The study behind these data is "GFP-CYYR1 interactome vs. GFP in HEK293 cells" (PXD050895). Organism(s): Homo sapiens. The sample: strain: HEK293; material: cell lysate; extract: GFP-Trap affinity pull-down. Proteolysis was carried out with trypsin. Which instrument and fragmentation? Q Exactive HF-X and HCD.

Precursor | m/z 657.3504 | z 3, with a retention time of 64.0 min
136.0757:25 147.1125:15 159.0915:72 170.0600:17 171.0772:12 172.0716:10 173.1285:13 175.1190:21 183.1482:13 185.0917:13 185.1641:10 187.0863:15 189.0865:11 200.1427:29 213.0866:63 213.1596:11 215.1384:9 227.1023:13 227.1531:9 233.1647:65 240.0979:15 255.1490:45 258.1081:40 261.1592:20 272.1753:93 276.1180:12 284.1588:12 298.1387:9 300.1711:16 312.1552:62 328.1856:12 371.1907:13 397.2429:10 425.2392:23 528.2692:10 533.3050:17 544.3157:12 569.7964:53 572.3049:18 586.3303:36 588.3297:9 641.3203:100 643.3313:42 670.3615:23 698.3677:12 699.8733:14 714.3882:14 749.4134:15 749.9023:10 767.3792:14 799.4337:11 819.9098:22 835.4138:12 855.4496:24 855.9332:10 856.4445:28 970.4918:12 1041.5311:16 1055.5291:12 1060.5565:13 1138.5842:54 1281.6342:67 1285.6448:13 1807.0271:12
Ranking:
#1 LFPDVLFPADSEHNKLK - 0.99
Chemical formula: C92H140N22O26 | Calculated monoisotopic mass: 1969.0309 Da | Precursor error: -0.8 ppm | Stretches of unproven order: L1-F2, P3-D4, D10-K15
Assignments:
y1: 147.1125
a2: 233.1647
b2: 261.1592
int(PDV): 312.1552
int(DVL): 328.1856
int(PDVL): 425.2392
a5: 544.3157
y10++: 569.7964
b5: 572.3049
y11++: 643.3313
y12++: 699.8733
y13++: 749.4134
y15++: 855.4496
b15++: 855.9332
y8: 970.4918
y9: 1041.5311
y10: 1138.5842
y11: 1285.6448
Probable second peptide in the scan: WLSTSIPEAQWHSSLAR (3+), giving y1 175.1190, b2 300.1711, y5 533.3050, y6 670.3615, y7 856.4445, y11 1281.6342